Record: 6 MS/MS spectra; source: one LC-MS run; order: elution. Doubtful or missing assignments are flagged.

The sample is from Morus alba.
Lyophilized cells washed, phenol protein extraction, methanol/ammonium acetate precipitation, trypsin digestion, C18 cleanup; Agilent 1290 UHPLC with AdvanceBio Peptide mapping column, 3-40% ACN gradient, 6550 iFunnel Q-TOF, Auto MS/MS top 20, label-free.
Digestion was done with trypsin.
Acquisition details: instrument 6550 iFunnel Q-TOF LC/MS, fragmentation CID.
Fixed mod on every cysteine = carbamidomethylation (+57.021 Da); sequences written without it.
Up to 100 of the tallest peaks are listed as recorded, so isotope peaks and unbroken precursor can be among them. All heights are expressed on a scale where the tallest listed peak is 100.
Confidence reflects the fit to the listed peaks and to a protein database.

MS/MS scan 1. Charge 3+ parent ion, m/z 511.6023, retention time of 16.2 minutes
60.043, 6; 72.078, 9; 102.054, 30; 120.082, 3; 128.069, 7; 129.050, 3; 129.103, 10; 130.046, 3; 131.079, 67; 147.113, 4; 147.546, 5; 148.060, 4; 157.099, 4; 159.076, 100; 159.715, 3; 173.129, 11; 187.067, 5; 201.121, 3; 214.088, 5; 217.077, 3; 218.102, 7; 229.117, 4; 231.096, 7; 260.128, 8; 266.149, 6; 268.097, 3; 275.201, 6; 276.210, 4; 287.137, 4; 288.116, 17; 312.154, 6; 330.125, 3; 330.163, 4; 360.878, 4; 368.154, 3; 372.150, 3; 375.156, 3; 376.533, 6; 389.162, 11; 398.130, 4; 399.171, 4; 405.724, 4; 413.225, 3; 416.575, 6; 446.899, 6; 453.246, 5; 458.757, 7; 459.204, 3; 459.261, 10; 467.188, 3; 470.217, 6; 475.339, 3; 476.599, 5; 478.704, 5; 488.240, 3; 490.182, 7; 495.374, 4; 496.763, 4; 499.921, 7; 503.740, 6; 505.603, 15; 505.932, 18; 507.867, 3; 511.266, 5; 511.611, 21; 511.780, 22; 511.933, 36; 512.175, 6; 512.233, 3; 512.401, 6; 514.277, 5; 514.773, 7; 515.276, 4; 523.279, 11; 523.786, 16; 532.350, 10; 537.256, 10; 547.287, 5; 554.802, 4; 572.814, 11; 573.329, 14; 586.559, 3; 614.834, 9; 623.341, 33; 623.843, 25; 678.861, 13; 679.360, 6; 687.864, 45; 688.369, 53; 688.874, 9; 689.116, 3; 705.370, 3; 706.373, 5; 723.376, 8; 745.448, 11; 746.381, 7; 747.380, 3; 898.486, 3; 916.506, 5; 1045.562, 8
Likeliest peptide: unassigned

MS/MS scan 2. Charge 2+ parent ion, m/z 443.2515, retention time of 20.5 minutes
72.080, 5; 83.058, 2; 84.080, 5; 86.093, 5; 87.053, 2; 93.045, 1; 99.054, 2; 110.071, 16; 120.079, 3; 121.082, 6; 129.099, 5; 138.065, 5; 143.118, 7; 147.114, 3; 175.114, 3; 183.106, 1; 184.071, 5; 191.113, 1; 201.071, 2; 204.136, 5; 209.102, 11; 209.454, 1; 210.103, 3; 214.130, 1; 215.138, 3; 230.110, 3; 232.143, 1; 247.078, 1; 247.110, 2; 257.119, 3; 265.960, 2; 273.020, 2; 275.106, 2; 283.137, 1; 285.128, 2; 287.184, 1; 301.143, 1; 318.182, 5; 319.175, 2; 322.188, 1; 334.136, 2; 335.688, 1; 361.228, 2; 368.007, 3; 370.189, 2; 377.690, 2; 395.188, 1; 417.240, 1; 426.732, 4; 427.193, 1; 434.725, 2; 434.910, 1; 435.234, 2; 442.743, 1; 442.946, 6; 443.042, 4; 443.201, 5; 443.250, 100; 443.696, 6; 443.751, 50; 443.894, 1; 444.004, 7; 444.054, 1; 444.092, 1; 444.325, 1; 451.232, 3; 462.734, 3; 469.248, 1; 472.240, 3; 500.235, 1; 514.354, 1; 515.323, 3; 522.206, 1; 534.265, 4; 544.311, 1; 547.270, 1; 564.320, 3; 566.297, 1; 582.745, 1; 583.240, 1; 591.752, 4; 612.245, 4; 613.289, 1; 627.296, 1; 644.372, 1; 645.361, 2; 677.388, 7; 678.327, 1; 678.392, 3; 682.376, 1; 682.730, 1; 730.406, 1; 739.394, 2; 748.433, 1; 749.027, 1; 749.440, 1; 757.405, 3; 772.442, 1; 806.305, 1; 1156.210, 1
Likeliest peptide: unknown

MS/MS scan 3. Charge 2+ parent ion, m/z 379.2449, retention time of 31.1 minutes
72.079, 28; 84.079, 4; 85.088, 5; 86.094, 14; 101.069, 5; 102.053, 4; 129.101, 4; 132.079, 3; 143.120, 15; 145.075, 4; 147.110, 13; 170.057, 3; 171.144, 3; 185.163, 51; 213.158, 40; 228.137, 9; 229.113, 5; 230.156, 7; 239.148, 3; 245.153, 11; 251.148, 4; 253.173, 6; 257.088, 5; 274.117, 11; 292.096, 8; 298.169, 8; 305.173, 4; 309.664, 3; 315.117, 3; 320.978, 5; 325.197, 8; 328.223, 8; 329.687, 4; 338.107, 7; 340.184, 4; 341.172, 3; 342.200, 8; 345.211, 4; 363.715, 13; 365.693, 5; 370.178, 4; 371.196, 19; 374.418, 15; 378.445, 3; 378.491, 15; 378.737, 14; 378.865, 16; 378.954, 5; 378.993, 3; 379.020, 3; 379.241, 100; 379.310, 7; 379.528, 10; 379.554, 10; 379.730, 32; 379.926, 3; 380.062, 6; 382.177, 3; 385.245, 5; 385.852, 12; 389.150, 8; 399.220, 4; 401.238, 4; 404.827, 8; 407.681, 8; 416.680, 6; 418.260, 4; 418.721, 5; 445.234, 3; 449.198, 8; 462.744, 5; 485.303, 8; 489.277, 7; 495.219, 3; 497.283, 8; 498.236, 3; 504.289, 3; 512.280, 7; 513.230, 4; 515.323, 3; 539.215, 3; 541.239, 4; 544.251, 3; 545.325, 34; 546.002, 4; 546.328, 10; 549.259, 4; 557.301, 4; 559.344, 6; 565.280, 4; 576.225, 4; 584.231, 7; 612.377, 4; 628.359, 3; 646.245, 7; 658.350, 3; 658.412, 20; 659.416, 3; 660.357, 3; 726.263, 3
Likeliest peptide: no confident match

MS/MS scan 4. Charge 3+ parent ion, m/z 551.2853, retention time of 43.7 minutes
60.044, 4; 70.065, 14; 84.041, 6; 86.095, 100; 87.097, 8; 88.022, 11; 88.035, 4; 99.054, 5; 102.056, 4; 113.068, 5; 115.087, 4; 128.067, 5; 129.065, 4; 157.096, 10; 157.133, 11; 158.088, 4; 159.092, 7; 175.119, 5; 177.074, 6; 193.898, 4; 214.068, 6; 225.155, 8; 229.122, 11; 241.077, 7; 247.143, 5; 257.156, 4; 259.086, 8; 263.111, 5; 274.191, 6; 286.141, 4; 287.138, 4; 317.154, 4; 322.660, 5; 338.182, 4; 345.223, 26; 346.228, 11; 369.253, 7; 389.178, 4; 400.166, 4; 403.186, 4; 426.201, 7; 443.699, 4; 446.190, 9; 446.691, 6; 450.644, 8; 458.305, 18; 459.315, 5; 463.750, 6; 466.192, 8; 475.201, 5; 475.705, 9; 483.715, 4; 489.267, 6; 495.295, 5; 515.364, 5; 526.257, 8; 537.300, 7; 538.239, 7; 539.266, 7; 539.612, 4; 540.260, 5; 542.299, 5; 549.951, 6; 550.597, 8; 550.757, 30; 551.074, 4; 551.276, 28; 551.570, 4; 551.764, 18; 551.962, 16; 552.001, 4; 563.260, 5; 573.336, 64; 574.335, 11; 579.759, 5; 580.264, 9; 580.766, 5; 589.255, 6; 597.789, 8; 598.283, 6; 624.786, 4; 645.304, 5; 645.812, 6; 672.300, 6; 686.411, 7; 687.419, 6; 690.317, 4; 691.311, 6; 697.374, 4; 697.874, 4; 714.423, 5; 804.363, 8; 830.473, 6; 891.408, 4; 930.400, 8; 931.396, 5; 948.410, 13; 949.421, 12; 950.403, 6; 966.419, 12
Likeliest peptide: unknown

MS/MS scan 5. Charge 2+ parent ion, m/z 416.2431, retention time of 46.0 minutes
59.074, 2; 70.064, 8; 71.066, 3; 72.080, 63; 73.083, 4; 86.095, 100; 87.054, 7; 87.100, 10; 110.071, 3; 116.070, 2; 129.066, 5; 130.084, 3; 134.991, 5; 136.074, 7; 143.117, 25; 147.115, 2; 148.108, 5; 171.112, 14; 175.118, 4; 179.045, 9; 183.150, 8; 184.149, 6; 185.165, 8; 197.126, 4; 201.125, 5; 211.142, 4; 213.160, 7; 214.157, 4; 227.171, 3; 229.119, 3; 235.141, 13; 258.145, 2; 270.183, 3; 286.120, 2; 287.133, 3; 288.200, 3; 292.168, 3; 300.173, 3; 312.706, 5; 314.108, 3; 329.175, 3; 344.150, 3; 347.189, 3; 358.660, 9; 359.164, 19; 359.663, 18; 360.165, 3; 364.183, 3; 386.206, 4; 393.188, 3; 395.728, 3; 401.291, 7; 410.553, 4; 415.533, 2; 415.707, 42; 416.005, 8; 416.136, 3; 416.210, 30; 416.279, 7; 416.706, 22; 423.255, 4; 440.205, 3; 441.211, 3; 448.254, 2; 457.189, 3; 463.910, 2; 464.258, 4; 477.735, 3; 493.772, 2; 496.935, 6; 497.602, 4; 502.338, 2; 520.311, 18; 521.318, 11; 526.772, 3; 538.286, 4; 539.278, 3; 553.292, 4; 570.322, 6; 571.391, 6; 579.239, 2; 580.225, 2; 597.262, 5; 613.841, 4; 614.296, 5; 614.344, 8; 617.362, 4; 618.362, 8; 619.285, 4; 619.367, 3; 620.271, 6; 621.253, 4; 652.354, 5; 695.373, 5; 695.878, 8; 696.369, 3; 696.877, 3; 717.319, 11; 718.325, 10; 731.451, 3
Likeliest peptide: unassigned

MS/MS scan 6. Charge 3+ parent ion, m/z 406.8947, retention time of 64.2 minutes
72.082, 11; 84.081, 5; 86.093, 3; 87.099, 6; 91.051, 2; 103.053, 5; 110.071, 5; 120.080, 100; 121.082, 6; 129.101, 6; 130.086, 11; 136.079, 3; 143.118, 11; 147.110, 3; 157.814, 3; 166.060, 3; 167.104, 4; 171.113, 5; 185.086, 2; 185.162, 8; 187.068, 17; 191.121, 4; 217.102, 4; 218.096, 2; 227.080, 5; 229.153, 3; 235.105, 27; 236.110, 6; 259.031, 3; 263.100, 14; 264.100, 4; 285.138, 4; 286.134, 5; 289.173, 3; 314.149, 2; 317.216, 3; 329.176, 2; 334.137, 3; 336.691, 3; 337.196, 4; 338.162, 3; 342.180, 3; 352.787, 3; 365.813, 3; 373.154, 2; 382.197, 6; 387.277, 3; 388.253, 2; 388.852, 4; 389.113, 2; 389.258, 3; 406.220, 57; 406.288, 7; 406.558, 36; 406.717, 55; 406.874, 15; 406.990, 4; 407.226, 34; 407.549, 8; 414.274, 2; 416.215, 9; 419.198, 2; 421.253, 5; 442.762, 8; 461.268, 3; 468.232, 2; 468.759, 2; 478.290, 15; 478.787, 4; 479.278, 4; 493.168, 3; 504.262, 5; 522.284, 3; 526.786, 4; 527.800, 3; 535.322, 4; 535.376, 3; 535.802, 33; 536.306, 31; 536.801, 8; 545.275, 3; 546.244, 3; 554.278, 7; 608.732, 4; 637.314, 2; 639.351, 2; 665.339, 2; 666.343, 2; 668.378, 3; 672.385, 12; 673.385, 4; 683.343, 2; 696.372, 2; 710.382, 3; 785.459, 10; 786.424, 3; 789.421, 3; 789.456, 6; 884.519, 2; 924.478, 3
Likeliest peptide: no peptide assigned